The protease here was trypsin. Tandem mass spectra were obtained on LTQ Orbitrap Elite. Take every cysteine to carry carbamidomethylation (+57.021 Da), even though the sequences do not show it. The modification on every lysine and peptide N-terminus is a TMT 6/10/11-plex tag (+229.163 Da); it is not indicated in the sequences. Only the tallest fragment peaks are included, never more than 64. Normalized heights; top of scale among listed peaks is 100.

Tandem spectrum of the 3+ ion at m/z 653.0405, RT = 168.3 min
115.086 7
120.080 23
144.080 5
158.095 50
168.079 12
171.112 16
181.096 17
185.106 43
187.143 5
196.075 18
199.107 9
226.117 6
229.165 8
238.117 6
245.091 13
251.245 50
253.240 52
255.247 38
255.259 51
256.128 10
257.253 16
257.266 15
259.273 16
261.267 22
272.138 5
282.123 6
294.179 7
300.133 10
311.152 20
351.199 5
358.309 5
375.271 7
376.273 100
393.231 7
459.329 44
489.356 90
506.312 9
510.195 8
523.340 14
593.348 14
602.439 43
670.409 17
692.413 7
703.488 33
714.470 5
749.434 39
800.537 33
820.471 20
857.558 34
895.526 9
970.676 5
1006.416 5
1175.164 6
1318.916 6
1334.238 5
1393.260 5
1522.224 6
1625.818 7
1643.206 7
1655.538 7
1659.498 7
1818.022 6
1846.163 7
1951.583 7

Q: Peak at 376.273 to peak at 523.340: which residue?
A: That is a gap of 147.067, so it matches phenylalanine (F) (residue mass 147.068).

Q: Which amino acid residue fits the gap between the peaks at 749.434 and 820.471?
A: The interval measures 71.037 and matches alanine (A), residue mass 71.037.

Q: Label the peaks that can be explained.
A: 376.273 is y1, 749.434 is b5, 120.080 is Imm-F, 820.471 is b6, 670.409 is y3, 523.340 is y2, 593.348 is b3, 506.312 is b2, 895.526 is y5, 393.231 is b1, 692.413 is b4

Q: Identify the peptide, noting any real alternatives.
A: YISVGALEPQFFK, probability 99%